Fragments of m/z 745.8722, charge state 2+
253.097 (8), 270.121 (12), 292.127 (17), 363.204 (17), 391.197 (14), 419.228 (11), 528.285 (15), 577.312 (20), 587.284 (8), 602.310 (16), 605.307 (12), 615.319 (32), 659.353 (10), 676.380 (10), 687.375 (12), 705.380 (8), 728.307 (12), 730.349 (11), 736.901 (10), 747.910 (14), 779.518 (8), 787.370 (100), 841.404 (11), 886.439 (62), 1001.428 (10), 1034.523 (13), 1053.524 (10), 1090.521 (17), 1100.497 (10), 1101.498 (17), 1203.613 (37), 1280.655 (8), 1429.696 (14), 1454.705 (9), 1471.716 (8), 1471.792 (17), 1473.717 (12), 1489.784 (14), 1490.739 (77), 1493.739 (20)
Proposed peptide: WTLGFVGDSPQGAR
How sure: firm, 99%
Mass error: -1.0 ppm
Share of listed intensity explained: 57%
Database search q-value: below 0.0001
Organism: Caulobacter vibrioides
Measured neutral mass: 1489.730 Da
Order taken from the database: W1-T2, G4-F5, P10-R14
Assignments:
787.370,y8+
1490.739,precursor+
886.439,y9+
1203.613,y12+
615.319,y6+
577.312,a5+
1090.521,y11+
602.310,y12++
528.285,y5+
605.307,b5+
270.121,b2-H2O+
419.228,int TLGF
730.349,y7+

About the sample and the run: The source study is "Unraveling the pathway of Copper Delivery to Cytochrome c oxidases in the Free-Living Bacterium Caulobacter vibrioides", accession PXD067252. The biological source of the sample is Caulobacter vibrioides NA1000. Conditions of this sample: strain: NA1000; material: whole cells. The peptides come from proteins digested with trypsin. MS used: timsTOF Pro.